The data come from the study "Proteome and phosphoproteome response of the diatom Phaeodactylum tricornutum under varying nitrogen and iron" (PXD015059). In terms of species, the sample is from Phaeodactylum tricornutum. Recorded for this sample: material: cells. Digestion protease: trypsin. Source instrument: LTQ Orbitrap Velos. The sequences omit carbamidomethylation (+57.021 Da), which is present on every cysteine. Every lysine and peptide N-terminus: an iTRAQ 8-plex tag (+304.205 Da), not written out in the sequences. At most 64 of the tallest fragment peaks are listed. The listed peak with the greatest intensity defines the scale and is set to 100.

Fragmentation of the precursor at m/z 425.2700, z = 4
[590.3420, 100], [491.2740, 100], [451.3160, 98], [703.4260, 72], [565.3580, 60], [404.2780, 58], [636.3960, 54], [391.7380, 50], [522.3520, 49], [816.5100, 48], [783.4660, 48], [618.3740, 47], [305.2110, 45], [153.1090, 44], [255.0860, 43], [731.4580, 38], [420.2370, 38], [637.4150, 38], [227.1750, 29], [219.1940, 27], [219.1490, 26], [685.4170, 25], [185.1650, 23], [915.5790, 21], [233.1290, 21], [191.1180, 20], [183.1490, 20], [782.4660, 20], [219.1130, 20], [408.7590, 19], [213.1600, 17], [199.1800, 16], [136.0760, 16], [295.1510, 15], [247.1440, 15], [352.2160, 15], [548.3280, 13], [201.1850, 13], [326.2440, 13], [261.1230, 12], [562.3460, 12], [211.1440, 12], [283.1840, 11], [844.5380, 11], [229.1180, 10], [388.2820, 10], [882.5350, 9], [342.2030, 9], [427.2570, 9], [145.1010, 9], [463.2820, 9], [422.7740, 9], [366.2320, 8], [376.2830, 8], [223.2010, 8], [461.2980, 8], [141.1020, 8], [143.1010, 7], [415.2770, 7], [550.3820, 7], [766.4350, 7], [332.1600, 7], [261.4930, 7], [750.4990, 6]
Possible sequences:
#1 DAVLLVFANK (prob. 0.90)
Theoretical neutral mass: 1697.0337 Da
Mass error: +10.1 ppm
Explained intensity: 57%
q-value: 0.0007
Precursor neutral mass: 1697.051 Da
Peak assignments:
[590.3420, 100] [b3], [491.2740, 100] [b2], [451.3160, 98] [y1], [703.4260, 72] [b4], [565.3580, 60] [y2], [404.2780, 58] [?], [636.3960, 54] [y3], [391.7380, 50] [?], [522.3520, 49] [?], [816.5100, 48] [b5], [783.4660, 48] [y4], [618.3740, 47] [?], [305.2110, 45] [whole tag], [153.1090, 44] [?], [255.0860, 43] [?], [731.4580, 38] [?], [420.2370, 38] [b1], [637.4150, 38] [?], [227.1750, 29] [int LL], [219.1940, 27] [?], [219.1490, 26] [int VF-CO], [685.4170, 25] [b4-H2O], [185.1650, 23] [int VL-CO], [915.5790, 21] [b6], [233.1290, 21] [?], [191.1180, 20] [int FA-CO], [183.1490, 20] [?], [782.4660, 20] [?], [219.1130, 20] [int FA], [408.7590, 19] [?], [213.1600, 17] [int VL], [199.1800, 16] [int LL-CO], [136.0760, 16] [?], [295.1510, 15] [?], [247.1440, 15] [int VF], [352.2160, 15] [?], [548.3280, 13] [y2-NH3], [201.1850, 13] [?], [326.2440, 13] [int VLL], [261.1230, 12] [?], [562.3460, 12] [a3], [211.1440, 12] [?], [283.1840, 11] [y2(2+)], [844.5380, 11] [?], [229.1180, 10] [?], [388.2820, 10] [?], [882.5350, 9] [y5], [342.2030, 9] [?], [427.2570, 9] [?], [145.1010, 9] [?], [463.2820, 9] [a2], [422.7740, 9] [?], [366.2320, 8] [?], [376.2830, 8] [?], [223.2010, 8] [?], [461.2980, 8] [?], [141.1020, 8] [?], [143.1010, 7] [?], [415.2770, 7] [?], [550.3820, 7] [?], [766.4350, 7] [y4-NH3], [332.1600, 7] [?], [261.4930, 7] [?], [750.4990, 6] [?]